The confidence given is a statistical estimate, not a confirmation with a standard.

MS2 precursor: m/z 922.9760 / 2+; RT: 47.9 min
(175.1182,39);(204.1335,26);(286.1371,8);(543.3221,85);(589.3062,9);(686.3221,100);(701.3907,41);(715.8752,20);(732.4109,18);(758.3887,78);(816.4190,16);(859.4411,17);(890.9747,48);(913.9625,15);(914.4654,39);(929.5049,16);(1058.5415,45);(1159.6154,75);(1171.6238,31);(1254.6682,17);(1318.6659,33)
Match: GLDQLM[Oxidation]IELDGTPNKGK
Assignment confidence: very strong, 99%
Mods: oxidation on M6; Elemental formula: C78H133N21O28S; Error: +1.3 ppm; Share of listed intensity explained: 54%; Order not shown by the fragments: G1-D3, Q4-L5, G11-T12, P13-K15, G16-K17
Marked peaks: 543.3221 -> y5; 890.9747 -> precursor-CH4SO++; 1058.5415 -> y10; 701.3907 -> y7; 914.4654 -> precursor-NH3++; 1318.6659 -> y12; 1171.6238 -> y11; 204.1335 -> y2; 1254.6682 -> y12-CH4SO; 929.5049 -> y9; 816.4190 -> y8; 913.9625 -> precursor-H2O++; 286.1371 -> b3

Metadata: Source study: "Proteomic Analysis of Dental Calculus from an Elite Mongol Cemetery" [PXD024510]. Conditions of this sample: organism: Homo sapiens; material: dental calculus (archaeological); extract: SP3 protein extraction, trypsin digest. Proteolysis: trypsin. Instrument for these spectra: Q Exactive.